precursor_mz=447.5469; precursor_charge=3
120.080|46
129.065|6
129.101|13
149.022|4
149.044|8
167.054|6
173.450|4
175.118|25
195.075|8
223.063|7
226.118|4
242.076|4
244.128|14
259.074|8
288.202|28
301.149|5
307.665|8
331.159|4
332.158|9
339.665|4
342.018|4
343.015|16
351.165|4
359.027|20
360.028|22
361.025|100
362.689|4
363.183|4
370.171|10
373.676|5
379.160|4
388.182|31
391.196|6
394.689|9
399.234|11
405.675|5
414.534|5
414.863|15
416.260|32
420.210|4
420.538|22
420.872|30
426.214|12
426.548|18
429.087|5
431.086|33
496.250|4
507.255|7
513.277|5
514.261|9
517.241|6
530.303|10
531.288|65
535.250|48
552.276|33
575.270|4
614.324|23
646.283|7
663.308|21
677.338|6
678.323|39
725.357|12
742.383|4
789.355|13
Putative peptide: KDSGFQM[Oxidation]N[Deamidated]QLR
Conf.: very strong, 98%
Calculated mass: 1339.6191 Da
Cleavages seen: 9 of 10
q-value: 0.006
Taxon: Homo sapiens
Precursor neutral mass: 1339.619 Da
Residues the ladder does not order: K1-D2
Peak identities:
531.288 → y4+
535.250 → b5+
120.080 → immonium F
678.323 → y5+
416.260 → y3+
388.182 → b4+
288.202 → y2+
175.118 → y1+
614.324 → y5-CH4SO+
663.308 → b6+
426.548 → parent-CH4SO+++ M+1
244.128 → b2+
789.355 → y6-NH3+
426.214 → parent-CH4SO+++
399.234 → y3-NH3+
370.171 → b4-H2O+
332.158 → b6++
514.261 → y4-NH3+
307.665 → y5-CH4SO++
646.283 → b6-NH3+
507.255 → a5+
517.241 → b5-H2O+
513.277 → y4-H2O+
405.675 → b7++
331.159 → b3+
339.665 → y5++
742.383 → y6-CH4SO+
226.118 → b2-H2O+

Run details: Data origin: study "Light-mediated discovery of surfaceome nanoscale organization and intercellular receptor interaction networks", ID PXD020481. Thiorhodamine-coupled holo-transferrin in D2O PBS ± 5 mM biocytin-hydrazide, illuminated at 590 nm for 15 min or kept dark; trypsin digest, C18 cleanup; nanoLC C18 reversed phase, Orbitrap DDA, HCD; open modification search. The sample: organism: Homo sapiens; material: purified holo-transferrin coupled to thiorhodamine singlet oxygen generator; biocytin-hydrazide: none; method: nanoLC reversed phase C18, Orbitrap Fusion Lumos, data-dependent acquisition. Digested with trypsin. Fragmented using HCD.